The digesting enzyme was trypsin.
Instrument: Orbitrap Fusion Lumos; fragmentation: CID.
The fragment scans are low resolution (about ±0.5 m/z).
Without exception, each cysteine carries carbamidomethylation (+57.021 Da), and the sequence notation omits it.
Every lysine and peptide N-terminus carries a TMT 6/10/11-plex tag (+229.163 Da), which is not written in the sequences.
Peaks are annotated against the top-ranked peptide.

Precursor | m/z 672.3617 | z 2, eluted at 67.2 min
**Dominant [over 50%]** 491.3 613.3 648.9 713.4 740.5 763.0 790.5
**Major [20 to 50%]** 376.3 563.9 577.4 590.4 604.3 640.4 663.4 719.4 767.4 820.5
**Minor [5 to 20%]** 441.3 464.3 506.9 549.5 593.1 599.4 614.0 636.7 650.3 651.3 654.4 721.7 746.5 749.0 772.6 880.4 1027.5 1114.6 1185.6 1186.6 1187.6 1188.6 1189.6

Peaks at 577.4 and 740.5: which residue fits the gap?
Gap of 163.1 observed, consistent with residue mass 163.1 for tyrosine (Y).

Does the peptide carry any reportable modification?
No, none to report.

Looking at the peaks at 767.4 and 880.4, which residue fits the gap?
They sit 113.0 apart, and that matches leucine or isoleucine (L/I) (residue mass 113.1).

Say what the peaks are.
mz,ion
604.3,y6
767.4,y7
880.4,y8
1027.5,y9
464.3,b2
577.4,b3
740.5,b4
549.5,a3
663.4,p-H2O^2

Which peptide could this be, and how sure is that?
SFLYPGSSTR, 0.99

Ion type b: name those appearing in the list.
b2, b3 and b4.

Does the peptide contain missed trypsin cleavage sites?
It has none.